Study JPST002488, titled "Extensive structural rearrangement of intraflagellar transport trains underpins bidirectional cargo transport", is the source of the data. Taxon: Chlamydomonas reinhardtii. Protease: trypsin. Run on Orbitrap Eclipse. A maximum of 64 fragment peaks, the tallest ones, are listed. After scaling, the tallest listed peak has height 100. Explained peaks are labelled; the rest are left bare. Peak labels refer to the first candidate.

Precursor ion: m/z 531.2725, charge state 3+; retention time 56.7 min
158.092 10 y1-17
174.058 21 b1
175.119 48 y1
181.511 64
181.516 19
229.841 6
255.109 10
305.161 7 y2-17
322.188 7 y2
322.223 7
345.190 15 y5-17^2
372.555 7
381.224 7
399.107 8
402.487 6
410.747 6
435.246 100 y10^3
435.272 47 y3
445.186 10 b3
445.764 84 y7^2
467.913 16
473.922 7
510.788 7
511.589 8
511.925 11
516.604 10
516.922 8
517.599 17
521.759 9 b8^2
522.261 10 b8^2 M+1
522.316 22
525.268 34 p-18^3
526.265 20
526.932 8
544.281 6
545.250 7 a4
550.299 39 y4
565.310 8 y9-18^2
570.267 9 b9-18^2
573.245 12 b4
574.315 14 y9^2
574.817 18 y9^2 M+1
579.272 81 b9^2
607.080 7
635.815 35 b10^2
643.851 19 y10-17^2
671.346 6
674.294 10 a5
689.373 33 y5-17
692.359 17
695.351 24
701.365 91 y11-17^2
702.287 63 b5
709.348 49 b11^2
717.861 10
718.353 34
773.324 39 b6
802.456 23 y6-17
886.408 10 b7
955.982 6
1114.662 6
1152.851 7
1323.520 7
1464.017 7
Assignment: [Acetyl]-MDRQEALRDIFR (high, 99%)
Theoretical neutral mass: 1590.7937 Da; Precursor mass error: +1.3 ppm; Intensity explained: 70%; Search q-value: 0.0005; Source protein: Uncharacterized protein (CHLRE_17g718750v5, A0A2K3CQ70); Residues: 1-12; Order not shown by the fragments: none